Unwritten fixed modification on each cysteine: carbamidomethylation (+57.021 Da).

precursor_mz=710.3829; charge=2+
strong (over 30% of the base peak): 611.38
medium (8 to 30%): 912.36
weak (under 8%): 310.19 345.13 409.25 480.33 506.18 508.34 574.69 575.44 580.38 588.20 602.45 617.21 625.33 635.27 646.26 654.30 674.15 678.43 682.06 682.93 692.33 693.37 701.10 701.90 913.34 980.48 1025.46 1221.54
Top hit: VVPVLPNIGSGGSSH 90%
Modified residues: none; Chemical formula: C62H102N18O20; Precursor mass error: -0.4 ppm; Share of listed intensity explained: 70%; Cleavages seen: 3 of 14; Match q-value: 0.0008; Residues whose order the peaks leave open: P3-V4, P6-H15
Assignments: 912.36 [y10]; 1025.46 [y11 +L]; 1221.54 [y13 +PV]; 611.38 [y13++]; 508.34 [b5]; 913.34 [y10 isotope]

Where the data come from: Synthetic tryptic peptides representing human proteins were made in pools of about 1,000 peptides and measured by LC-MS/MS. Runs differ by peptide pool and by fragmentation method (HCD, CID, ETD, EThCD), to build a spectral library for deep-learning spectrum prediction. Recorded for this sample: run type: standard; material: synthetic tryptic peptide pool. The peptide ions were fragmented by CID; the mass spectrometer was Orbitrap Fusion ETD. Fragments were measured at unit resolution, so match them within 0.5 m/z. Sample: chemically synthesised peptides.